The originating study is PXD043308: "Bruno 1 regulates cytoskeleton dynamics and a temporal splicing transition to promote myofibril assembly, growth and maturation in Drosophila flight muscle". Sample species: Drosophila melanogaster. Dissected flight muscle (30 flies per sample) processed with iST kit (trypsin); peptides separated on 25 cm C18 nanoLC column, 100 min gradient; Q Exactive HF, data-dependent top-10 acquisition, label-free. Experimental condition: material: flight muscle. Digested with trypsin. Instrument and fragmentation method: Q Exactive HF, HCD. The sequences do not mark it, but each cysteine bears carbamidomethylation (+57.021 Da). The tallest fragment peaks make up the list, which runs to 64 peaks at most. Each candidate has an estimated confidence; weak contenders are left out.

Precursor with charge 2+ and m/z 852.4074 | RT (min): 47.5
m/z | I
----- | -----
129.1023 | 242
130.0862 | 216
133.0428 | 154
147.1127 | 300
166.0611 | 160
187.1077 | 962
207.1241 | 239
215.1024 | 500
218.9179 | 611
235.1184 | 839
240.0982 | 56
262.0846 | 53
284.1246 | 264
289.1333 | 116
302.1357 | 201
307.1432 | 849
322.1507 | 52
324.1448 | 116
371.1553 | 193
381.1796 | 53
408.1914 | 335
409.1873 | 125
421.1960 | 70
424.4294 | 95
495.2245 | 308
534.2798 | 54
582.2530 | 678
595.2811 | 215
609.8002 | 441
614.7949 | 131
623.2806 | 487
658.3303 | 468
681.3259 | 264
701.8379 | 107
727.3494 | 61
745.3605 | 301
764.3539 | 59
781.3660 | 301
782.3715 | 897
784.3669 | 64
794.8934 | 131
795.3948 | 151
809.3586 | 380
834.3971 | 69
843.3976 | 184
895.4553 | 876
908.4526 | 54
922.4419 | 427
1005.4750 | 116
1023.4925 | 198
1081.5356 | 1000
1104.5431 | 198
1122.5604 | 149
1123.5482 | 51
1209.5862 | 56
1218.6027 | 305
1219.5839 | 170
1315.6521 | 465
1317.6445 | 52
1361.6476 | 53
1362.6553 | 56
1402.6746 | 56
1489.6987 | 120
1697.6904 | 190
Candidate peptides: {"DVSSPHWITVSSTCK": "near certain, 99%"}
Chemical formula: C73H114N20O25S
Explained intensity: 88%
Cleavages seen: 14 of 14
Source protein: Bent, isoform F (bt, D1YSG0)
Protein's organism: Drosophila melanogaster
Matched peaks:
y1-H2O 129.1023
y1-NH3 130.0862
imm C(cam) 133.0428
y1 147.1127
a2 187.1077
internal PH-CO 207.1241
b2 215.1024
internal PH 235.1184
internal TC 262.0846
b3-H2O 284.1246
y2-H2O 289.1333
b3 302.1357
y2 307.1432
internal SPH 322.1507
internal HW 324.1448
b4-H2O 371.1553
y3 408.1914
internal PHW 421.1960
y4 495.2245
internal PHWI 534.2798
y5 582.2530
a6 595.2811
y10^2 609.8002
b6 623.2806
y11^2 658.3303
y6 681.3259
y12^2 701.8379
y13^2 745.3605
y7-H2O 764.3539
a7 781.3660
y7 782.3715
y14^2 794.8934
y14^2 13C 795.3948
b7 809.3586
parent-H2O^2 843.3976
y8 895.4553
b8 922.4419
b9-H2O 1005.4750
b9 1023.4925
y9 1081.5356
b10-H2O 1104.5431
b10 1122.5604
b11 1209.5862
y10 1218.6027
y11 1315.6521
y12 1402.6746
y13 1489.6987